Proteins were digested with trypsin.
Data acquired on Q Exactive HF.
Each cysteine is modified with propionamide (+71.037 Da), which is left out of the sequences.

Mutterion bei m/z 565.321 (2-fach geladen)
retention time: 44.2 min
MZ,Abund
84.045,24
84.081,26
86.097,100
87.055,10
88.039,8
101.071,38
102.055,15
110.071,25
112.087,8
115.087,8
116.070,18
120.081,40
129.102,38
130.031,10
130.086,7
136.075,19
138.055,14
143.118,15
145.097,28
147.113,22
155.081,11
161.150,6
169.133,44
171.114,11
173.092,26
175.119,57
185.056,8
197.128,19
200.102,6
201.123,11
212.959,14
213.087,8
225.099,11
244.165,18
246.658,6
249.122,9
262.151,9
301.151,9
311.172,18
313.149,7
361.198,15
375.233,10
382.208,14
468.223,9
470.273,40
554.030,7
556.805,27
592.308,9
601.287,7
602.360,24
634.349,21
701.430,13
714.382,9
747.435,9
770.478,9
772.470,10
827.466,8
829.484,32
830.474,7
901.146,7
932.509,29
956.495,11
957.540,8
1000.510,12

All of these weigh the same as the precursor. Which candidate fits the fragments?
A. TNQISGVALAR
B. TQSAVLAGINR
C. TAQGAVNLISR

Best fit: C
The counts of b and y ions that match are 2 for A, 1 for B and 10 for C.

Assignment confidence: 0.99
Fragment annotation: 84.05 is Imm-Q-17 | 86.10 is Imm-L/I | 87.06 is Imm-N | 101.07 is Imm-Q | 112.09 is Imm-R-17 | 145.10 is a2 | 155.08 is b2-18 | 173.09 is b2 | 175.12 is y1 | 262.15 is y2 | 301.15 is b3 | 375.23 is y3 | 470.27 is y9-18^2+ | 556.81 is prec-17^2+ | 602.36 is y5 | 701.43 is y6 | 772.47 is y7 | 829.48 is y8 | 957.54 is y9